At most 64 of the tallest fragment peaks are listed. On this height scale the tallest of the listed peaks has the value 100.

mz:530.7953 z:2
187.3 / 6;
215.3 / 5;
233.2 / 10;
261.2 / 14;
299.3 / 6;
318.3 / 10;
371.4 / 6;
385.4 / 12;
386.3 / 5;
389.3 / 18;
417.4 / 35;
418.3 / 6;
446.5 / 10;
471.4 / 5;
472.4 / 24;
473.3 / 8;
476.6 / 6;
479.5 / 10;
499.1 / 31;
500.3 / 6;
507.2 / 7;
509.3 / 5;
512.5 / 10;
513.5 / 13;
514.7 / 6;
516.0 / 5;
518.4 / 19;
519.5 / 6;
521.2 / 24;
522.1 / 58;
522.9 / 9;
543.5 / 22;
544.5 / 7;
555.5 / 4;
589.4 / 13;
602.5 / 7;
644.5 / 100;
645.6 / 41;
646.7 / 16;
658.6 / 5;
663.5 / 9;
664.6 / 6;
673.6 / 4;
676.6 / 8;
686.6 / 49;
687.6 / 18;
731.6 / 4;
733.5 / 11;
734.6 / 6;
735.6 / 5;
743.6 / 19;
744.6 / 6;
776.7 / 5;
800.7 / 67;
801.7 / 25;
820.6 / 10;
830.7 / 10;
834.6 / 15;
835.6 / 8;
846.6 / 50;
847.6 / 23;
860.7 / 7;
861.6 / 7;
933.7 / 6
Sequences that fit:
  M(ox)LGVTASPIR, high
Elemental formula: C45H81N13O14S
Theoretical neutral mass: 1059.5747 Da
Error: +1.3 ppm
Bond coverage: 6 of 9
Neutral mass: 1059.576 Da
Peak identities: 233.2 a2 | 261.2 b2 | 318.3 b3 | 385.4 y3 | 389.3 a4 | 417.4 b4 | 418.3 b4 iso1 | 472.4 y4 | 473.3 y4 iso1 | 518.4 b5 | 519.5 b5 iso1 | 522.1 precursor-H2O²⁺ | 543.5 y5 | 544.5 y5 iso1 | 589.4 b6 | 644.5 y6 | 645.6 y6 iso1 | 658.6 b7-H2O | 676.6 b7 | 743.6 y7 | 744.6 y7 iso1 | 800.7 y8 | 801.7 y8 iso1

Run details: The analysed material came from Selaginella moellendorffii. Sample conditions: run type: fraction series; material: green tissue; extract: native protein extract, size exclusion chromatography; fraction: SEC fraction 26. For digestion, trypsin was used. What were the spectra measured on? Orbitrap Fusion Lumos. Fragments were measured at unit resolution, so match them within 0.5 m/z.